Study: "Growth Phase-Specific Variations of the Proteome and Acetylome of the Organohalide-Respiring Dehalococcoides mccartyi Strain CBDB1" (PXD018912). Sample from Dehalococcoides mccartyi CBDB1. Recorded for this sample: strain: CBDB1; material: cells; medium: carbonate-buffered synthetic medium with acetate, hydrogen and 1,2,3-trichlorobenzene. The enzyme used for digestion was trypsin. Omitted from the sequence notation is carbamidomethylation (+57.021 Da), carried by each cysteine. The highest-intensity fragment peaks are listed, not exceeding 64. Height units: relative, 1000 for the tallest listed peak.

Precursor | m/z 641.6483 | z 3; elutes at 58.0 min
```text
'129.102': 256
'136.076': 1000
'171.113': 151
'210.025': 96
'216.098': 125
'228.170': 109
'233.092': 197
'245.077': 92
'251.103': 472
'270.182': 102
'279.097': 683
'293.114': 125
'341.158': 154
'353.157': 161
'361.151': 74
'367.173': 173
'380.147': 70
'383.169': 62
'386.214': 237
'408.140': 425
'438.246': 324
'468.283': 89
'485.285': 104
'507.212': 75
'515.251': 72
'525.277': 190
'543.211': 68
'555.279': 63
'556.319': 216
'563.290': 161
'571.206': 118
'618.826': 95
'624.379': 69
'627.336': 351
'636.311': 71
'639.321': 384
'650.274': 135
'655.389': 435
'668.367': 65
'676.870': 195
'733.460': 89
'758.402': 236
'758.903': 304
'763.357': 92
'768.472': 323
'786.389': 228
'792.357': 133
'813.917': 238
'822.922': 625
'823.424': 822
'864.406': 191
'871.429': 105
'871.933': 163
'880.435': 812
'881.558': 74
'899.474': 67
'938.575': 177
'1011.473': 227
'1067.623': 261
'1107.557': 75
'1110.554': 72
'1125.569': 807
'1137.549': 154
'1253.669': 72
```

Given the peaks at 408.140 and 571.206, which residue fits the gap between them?
Difference 163.066, in line with tyrosine (Y) (residue mass 163.063).

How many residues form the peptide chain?
It has 16 residues.

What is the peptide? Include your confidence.
YDEYVKPELFNSPGHK - secure, 99%

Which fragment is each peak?
129.102 is y1-18 | 136.076 is imm(Y) | 228.170 is VK internal | 245.077 is DE internal | 251.103 is a2 | 279.097 is b2 | 293.114 is EY internal | 380.147 is a3 | 408.140 is b3 | 438.246 is y4 | 468.283 is KPEL internal | 507.212 is DEYV internal | 525.277 is y5 | 543.211 is a4 | 563.290 is y10(2+) | 571.206 is b4 | 618.826 is y11-17(2+) | 627.336 is y11(2+) | 639.321 is y6 | 676.870 is y12(2+) | 758.402 is y13(2+) | 758.903 is y13(2+) M+1 | 786.389 is y7 | 813.917 is y14-18(2+) | 822.922 is y14(2+) | 823.424 is y14(2+) M+1 | 871.429 is y15-18(2+) | 871.933 is y15-18(2+) M+1 | 880.435 is y15(2+) | 899.474 is y8 | 1107.557 is y10-18 | 1125.569 is y10 | 1137.549 is b9 | 1253.669 is y11
Another precursor seems to contribute: VAVFTLDGESSR (2+, m/z 640.83): 171.113 is b2 | 270.182 is b3 | 650.274 is y6 | 763.357 is y7 | 864.406 is y8 | 1011.473 is y9